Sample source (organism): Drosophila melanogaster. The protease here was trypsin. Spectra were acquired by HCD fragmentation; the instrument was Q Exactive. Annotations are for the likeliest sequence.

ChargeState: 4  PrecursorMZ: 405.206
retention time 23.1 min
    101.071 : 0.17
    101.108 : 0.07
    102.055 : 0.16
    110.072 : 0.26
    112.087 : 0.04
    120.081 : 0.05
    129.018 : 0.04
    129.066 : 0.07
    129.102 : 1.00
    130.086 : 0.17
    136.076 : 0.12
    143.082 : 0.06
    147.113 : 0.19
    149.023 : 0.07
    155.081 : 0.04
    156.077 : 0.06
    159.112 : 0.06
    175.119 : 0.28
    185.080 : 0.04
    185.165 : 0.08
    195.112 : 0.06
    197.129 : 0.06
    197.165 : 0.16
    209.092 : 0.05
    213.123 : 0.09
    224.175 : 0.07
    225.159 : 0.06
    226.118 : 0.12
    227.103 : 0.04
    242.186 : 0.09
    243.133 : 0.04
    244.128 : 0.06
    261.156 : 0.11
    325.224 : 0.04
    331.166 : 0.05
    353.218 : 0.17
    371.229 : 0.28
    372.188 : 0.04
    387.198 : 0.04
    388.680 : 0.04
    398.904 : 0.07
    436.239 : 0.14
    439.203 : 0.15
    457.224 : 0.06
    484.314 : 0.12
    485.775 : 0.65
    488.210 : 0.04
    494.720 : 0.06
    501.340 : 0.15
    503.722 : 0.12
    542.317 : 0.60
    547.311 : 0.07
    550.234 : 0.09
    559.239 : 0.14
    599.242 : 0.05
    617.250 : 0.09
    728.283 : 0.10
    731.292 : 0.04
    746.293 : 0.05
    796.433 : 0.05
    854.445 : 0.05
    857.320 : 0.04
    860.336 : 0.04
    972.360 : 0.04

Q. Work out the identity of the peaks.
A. [(147.113, "y(1)"), (261.156, "y(2)"), (331.166, "y(5)²⁺"), (388.680, "y(6)²⁺"), (439.203, "y(7)²⁺"), (503.722, "y(8)²⁺"), (242.186, "b(2)"), (371.229, "b(3)"), (484.314, "b(4)"), (129.102, "y(1)-H2O"), (130.086, "y(1)-NH3"), (244.128, "y(2)-NH3"), (372.188, "y(3)-H2O"), (494.720, "y(8)-H2O²⁺"), (559.239, "y(9)-NH3²⁺"), (224.175, "b(2)-H2O"), (225.159, "b(2)-NH3"), (353.218, "b(3)-H2O"), (101.108, "a(1)"), (488.210, "int(TDRD)"), (101.071, "immonium Q"), (102.055, "immonium E"), (112.087, "immonium R-NH3")]

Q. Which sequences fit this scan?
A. {"KLELQETDRDENK": "99%"}

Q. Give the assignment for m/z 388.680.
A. The ion at m/z 388.680 is y(6)²⁺, corresponding to the last 6 residues (DRDENK), charge 2+.

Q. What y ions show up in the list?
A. y1, y2, y5, y6, y7 and y8.

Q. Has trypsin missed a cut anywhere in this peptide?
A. Missed cleavages: 2; C-terminal to K1 and R9.